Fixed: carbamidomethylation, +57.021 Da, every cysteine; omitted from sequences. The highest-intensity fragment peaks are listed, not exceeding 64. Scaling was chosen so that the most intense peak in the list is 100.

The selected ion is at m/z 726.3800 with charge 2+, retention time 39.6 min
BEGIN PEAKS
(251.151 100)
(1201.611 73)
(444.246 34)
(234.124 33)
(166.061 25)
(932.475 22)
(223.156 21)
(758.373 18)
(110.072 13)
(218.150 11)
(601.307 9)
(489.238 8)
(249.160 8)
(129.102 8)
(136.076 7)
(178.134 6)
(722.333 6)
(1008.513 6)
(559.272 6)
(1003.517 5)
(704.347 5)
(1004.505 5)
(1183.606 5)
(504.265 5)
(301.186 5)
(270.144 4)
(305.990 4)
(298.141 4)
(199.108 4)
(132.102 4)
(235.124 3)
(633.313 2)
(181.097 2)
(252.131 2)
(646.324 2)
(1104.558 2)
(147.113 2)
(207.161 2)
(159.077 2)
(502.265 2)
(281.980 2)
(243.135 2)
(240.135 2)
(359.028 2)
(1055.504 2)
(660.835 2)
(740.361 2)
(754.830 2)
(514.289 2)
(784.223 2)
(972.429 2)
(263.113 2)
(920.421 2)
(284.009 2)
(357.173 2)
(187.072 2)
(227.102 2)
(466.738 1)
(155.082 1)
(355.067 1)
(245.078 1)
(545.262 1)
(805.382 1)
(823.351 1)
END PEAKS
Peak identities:
m/z 147.113: y(1)
m/z 218.150: y(2)
m/z 444.246: y(4)
m/z 559.272: y(5)
m/z 722.333: y(6)
m/z 932.475: y(8)
m/z 466.738: y(8) 2+
m/z 1003.517: y(9)
m/z 1104.558: y(10)
m/z 1201.611: y(11)
m/z 601.307: y(11) 2+
m/z 251.151: b(2)
m/z 1008.513: b(9)
m/z 129.102: y(1)-H2O
m/z 1183.606: y(11)-H2O
m/z 660.835: y(12)-H2O 2+
m/z 223.156: a(2)
m/z 181.097: PT-H2O internal
m/z 199.108: PT internal
m/z 227.102: PE internal
m/z 270.144: PTA internal
m/z 298.141: PEA internal
m/z 489.238: PLYD internal
m/z 110.072: imm(H)
m/z 136.076: imm(Y)
First choice: LHPTAPLYDPEAK (confidence 0.99)
Mods: none
Elemental formula: C67H102N16O20
Calculated monoisotopic mass: 1450.7456 Da
Error: -0.1 ppm
Share of listed intensity explained: 68%
Backbone bonds with an ion: 9 of 12
Protein match: Mitochondrial Rho GTPase 2 (RHOT2, Q8IXI1)
Taxon: Homo sapiens
Order not fixed by the main ion series: L1-H2, P6-L7, P10-E11

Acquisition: Sample source (organism): Homo sapiens. Fragmentation type: HCD.